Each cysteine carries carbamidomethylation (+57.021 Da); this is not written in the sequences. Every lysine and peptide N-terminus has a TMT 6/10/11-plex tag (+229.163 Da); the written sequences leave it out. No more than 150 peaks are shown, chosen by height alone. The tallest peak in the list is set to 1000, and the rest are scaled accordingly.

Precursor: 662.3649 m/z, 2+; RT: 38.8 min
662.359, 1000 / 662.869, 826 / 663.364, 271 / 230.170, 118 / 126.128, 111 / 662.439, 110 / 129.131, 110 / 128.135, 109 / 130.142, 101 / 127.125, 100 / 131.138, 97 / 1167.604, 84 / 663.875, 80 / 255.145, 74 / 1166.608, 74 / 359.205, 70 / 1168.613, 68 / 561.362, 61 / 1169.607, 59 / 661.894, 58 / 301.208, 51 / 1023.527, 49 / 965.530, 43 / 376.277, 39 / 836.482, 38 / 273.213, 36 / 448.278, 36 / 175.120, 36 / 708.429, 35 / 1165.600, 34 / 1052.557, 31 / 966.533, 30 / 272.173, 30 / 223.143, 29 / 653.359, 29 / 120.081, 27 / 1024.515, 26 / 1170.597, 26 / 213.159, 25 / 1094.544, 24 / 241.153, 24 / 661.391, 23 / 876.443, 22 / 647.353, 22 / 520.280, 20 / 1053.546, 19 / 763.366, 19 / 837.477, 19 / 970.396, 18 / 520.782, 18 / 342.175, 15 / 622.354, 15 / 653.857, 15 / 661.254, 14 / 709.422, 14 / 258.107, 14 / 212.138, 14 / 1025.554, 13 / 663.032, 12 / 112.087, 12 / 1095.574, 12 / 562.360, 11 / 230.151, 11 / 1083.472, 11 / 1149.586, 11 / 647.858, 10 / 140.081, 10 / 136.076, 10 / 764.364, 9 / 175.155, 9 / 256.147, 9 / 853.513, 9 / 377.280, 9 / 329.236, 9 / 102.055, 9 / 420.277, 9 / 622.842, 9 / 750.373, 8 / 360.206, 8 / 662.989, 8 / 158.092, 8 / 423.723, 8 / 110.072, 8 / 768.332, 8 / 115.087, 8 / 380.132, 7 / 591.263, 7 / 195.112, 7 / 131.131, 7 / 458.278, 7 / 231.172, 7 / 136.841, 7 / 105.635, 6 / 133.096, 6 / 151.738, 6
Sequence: AFLFQESPR
Assignment confidence: 99%
Other candidates: none close
Modifications: only the fixed ones
Formula: C59[13C]4H95N14[15N]O16
Calculated monoisotopic mass: 1322.7186 Da
Explained intensity: 32%
Bonds covered: 8 of 8
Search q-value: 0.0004
Protein match: Protein kinase C-binding protein NELL2 (Nell2, Q61220)
Position in protein: 60-68
Measured neutral mass: 1322.715 Da
Residues the ladder does not order: none
Assigned peaks: 102.06 (Imm-E), 112.09 (Imm-R-NH3), 120.08 (Imm-F), 126.13 (reporter ion), 127.13 (reporter ion), 128.14 (reporter ion), 129.13 (reporter ion), 130.14 (reporter ion), 131.13 (reporter ion), 131.14 (reporter ion), 158.09 (y1-NH3), 175.12 (y1), 230.17 (whole tag), 231.17 (whole tag M+1), 255.15 (y2-NH3), 256.15 (y2-NH3 M+1), 258.11 (QE internal), 272.17 (y2), 273.21 (a1), 301.21 (b1), 342.18 (y3-NH3), 359.21 (y3), 360.21 (y3 M+1), 420.28 (a2), 448.28 (b2), 561.36 (b3), 653.36 (prec-H2O++), 653.86 (prec-H2O++ M+1), 708.43 (b4), 763.37 (y6), 764.36 (y6 M+1), 836.48 (b5), 876.44 (y7), 965.53 (b6), 966.53 (b6 M+1), 1023.53 (y8), 1052.56 (b7)

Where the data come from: Derived from Mus musculus. Brain proteins digested, TMT-labelled, pooled, high-pH reversed-phase fractionated; LC-MS/MS on Q Exactive. Sample details: material: brain; tmt mix: wobbler and wild type; fraction: 5. Enzyme used for proteolysis: trypsin. Measurements were performed with Q Exactive as the instrument.